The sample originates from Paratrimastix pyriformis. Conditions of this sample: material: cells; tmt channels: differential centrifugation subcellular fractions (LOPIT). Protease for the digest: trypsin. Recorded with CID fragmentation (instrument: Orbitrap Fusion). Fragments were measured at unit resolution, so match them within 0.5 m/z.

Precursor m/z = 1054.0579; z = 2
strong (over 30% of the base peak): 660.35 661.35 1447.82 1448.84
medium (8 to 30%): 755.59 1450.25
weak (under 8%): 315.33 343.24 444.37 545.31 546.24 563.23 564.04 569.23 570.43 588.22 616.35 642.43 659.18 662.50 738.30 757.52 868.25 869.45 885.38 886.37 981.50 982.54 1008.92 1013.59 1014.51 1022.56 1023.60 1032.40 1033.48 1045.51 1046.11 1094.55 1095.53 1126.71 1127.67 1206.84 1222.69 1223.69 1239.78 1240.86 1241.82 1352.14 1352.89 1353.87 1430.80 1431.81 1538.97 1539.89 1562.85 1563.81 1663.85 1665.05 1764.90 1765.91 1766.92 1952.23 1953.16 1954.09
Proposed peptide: [+229.1629]-LTTDPQQLLIGEYC[+57.0215]AR (99%)
Modified residues: a TMT 6/10/11-plex tag on the N-terminus and carbamidomethylation on C14
Calculated mass: 2106.0982 Da
Matched intensity: 55%
Bond coverage: 9 of 15
Protein: Citrate lyase alpha chain (PAPYR_9652, A0ABQ8U7X2)
Location: 266-281
Species: Paratrimastix pyriformis
Residues whose order the peaks leave open: P5-Q7, G11-E12, Y13-R16
Assignments: y(4) at 569.23; y(6) at 755.59; y(8) at 981.50; y(12) at 1447.82; y(13) at 1562.85; y(15) at 1764.90; b(1) at 343.24; b(2) at 444.37; b(3) at 545.31; b(4) at 660.35; b(7) at 1013.59; b(8) at 1126.71; b(9) at 1239.78; b(10) at 1352.89; b(12) at 1538.97; y(6)-NH3 at 738.30; y(12)-NH3 at 1430.80; b(4)-H2O at 642.43; a(1) at 315.33; b(3) M+1 at 546.24; b(4) M+1 at 661.35; b(7) M+1 at 1014.51; b(8) M+1 at 1127.67; b(9) M+1 at 1240.86; y(12)-NH3 M+1 at 1431.81; b(12) M+1 at 1539.89